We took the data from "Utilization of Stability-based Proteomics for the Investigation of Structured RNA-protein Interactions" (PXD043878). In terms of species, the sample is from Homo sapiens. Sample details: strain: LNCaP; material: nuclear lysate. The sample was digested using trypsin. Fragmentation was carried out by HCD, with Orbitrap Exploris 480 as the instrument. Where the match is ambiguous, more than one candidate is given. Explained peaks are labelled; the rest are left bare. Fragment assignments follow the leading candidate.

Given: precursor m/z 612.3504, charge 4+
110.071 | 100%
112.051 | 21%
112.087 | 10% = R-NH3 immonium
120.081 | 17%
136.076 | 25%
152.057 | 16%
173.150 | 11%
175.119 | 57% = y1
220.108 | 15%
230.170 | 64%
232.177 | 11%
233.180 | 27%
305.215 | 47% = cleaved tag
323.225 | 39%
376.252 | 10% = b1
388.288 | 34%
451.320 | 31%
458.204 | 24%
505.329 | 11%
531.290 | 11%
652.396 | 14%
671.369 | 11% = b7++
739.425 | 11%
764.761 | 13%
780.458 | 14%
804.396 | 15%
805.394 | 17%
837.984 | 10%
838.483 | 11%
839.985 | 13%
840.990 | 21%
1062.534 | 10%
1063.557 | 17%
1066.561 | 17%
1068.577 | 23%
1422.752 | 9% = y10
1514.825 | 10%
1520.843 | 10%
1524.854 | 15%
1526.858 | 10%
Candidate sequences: {"[+304.2071]-ASK[+304.2071]EGMEAAVEK[+304.2071]QR": "fairly confident, 90%"}
Precursor error: -4.3 ppm
Intensity explained: 17%
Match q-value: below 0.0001
Protein match: 5'-3' exoribonuclease 2 (XRN2, Q9H0D6)
Protein positions: 121-134
Organism: Homo sapiens
Neutral mass: 2445.372 Da
Order not shown by the fragments: S2-E4, G5-E7, A8-Q13